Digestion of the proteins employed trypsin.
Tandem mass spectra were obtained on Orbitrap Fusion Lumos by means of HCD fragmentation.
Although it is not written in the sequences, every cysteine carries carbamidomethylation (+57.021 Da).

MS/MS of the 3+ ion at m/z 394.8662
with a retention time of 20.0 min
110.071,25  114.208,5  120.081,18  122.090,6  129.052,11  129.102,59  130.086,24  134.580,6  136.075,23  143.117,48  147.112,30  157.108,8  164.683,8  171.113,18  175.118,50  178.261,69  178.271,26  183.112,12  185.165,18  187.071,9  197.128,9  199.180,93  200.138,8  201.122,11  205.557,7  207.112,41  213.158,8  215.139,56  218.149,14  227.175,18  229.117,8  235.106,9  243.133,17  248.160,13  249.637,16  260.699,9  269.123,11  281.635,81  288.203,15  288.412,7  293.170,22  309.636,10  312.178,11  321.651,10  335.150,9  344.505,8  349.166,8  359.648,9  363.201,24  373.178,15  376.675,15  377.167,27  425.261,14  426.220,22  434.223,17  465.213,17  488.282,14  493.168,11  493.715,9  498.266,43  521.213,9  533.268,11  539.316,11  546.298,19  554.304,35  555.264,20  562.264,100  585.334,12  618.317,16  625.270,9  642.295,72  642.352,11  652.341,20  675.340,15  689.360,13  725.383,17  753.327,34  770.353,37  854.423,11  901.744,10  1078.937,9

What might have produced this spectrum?
- LEGLQSENHR - 0.99

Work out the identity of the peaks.
175.118 = y1 +R; 312.178 = y2 +H; 426.220 = y3 +N; 555.264 = y4 +E; 642.295 = y5 +S; 321.651 = y5²⁺; 770.353 = y6 +Q; 243.133 = b2 +LE; 157.108 = y1-H2O; 625.270 = y5-NH3; 753.327 = y6-NH3; 376.675 = y6-H2O²⁺; 377.167 = y6-NH3²⁺; 215.139 = a2; 110.071 = imm. H

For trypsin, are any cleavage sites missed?
No site was missed.

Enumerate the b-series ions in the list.
b2.

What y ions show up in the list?
y1, y2, y3, y4, y5 and y6.

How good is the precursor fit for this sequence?
Referenced to the computed m/z of 394.8669, the error is -1.8 ppm.